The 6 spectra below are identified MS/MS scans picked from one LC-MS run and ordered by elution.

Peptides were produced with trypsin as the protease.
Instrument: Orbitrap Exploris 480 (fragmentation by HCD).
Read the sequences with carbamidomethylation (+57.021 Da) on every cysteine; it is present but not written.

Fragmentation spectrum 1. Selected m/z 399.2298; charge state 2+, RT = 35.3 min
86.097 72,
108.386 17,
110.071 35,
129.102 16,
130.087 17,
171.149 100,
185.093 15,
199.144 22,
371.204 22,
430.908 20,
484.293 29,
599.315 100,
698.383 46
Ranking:
1. VVSDHLK (0.85)
Annotated peaks: a_2 = 171.149, y_5 = 599.315, L/I immonium = 86.097, y_6 = 698.383, H immonium = 110.071, b_2 = 199.144, y_1-NH3 = 130.087, y_1-H2O = 129.102

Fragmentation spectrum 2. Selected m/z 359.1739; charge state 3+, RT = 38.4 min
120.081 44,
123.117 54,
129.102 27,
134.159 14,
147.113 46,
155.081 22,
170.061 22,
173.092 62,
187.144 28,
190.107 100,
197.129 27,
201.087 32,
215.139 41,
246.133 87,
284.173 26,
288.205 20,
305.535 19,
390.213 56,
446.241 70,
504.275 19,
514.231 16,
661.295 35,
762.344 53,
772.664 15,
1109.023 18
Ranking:
1. AEITFDDHK (0.95)
Annotated peaks: a_2 = 173.092, y_6 = 762.344, y_1 = 147.113, F immonium = 120.081, y_5 = 661.295, b_2 = 201.087, y_1-H2O = 129.102, y_2 = 284.173, y_4 = 514.231

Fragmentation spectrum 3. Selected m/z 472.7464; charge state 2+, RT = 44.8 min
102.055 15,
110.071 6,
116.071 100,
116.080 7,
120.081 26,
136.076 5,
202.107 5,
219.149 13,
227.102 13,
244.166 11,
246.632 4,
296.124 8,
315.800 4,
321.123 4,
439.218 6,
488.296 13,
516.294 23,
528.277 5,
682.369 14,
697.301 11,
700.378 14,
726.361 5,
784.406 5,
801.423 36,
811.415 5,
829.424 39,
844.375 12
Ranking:
1. RPYVPSEP (0.98)
Annotated peaks: y_1 = 116.071, b_7 = 829.424, a_7 = 801.423, b_4 = 516.294, E immonium = 102.055, b_6-H2O = 682.369, b_6 = 700.378, y_2-H2O = 227.102, a_4 = 488.296, b_7-H2O = 811.415, Y immonium = 136.076, y_5 = 528.277

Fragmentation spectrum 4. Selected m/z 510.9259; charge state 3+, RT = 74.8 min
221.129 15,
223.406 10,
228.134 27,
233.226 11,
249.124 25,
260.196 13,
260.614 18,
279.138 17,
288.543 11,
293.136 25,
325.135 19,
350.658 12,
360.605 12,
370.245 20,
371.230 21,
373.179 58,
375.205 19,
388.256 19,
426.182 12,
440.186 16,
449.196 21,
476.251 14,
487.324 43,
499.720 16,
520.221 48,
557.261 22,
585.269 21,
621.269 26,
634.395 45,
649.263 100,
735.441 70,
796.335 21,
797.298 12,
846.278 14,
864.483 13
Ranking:
1. RTDM[Oxidation]EFTFVQLK (0.99)
Annotated peaks: b_5 = 649.263, y_6 = 735.441, b_3 = 373.179, b_4 = 520.221, y_5 = 634.395, y_4 = 487.324, VQ internal = 228.134, a_5 = 621.269, FT internal = 249.124, b_6 = 796.335, b_7 2+ = 449.196, y_3-NH3 = 371.230, y_3-H2O = 370.245, b_5 2+ = 325.135, y_3 = 388.256, FVQ internal = 375.205, b_4 2+ = 260.614, b_7-H2O 2+ = 440.186, FT-CO internal = 221.129, TFVQ internal = 476.251, y_2 = 260.196

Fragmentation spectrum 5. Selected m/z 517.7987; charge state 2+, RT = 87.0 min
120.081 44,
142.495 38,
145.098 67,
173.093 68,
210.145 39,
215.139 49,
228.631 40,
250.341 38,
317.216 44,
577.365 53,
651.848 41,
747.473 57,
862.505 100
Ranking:
1. ATDGILFLGK (0.90)
Annotated peaks: y_8 = 862.505, b_2 = 173.093, a_2 = 145.098, y_7 = 747.473, y_5 = 577.365, y_3 = 317.216, F immonium = 120.081

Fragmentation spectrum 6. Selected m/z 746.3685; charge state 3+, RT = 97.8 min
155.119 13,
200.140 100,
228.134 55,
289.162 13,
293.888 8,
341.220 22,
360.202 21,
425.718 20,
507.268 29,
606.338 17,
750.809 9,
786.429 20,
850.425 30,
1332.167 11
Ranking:
1. NIITTELNSATDNPM[Oxidation]VFANR (0.90)
Annotated peaks: a_2 = 200.140, b_2 = 228.134, y_7 = 850.425, y_4 = 507.268, b_3 = 341.220, y_3 = 360.202, y_7-CH4SO = 786.429, y_7 2+ = 425.718, y_5 = 606.338, y_2 = 289.162